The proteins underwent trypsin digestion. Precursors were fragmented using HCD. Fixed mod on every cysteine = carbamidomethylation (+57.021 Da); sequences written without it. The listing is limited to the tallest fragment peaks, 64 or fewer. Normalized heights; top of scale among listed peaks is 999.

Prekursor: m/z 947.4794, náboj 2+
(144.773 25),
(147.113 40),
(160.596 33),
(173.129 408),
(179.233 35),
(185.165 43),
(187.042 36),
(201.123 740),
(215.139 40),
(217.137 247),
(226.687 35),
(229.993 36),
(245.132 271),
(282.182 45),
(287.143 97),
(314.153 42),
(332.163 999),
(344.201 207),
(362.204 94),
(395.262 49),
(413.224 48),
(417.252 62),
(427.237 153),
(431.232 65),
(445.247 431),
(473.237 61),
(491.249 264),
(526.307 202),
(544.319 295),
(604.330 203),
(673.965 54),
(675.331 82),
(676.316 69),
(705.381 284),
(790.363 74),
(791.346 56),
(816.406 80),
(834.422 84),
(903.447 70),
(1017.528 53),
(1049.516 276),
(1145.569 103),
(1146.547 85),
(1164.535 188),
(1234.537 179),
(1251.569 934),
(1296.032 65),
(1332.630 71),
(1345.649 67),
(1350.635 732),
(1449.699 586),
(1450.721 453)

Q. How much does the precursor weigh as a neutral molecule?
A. Computed: 1892.944 Da. Method: (m/z − 1.00728) × 2.

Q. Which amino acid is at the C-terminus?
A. K (lysine).

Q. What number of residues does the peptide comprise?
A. 17 residues long.

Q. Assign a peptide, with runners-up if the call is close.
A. TVMIVVSDSQETIENTK [firm, 99%]

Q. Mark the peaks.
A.
| m/z | ion |
|---|---|
| 147.113 | y1 |
| 362.204 | y3 |
| 491.249 | y4 |
| 604.330 | y5 |
| 705.381 | y6 |
| 834.422 | y7 |
| 1049.516 | y9 |
| 1164.535 | y10 |
| 1251.569 | y11 |
| 1350.635 | y12 |
| 1449.699 | y13 |
| 201.123 | b2 |
| 332.163 | b3 |
| 445.247 | b4 |
| 544.319 | b5 |
| 473.237 | y4-H2O |
| 816.406 | y7-H2O |
| 1234.537 | y11-NH3 |
| 1332.630 | y12-H2O |
| 314.153 | b3-H2O |
| 427.237 | b4-H2O |
| 526.307 | b5-H2O |
| 173.129 | a2 |
| 417.252 | a4 |
| 215.139 | int TI |
| 217.137 | int MI-CO |
| 245.132 | int MI |
| 344.201 | int VMI |
Probably co-isolated: VTYGEAQEIIDGNEVEK [z=2] - y6 675.331, y7 790.363, y8 903.447, y10 1145.569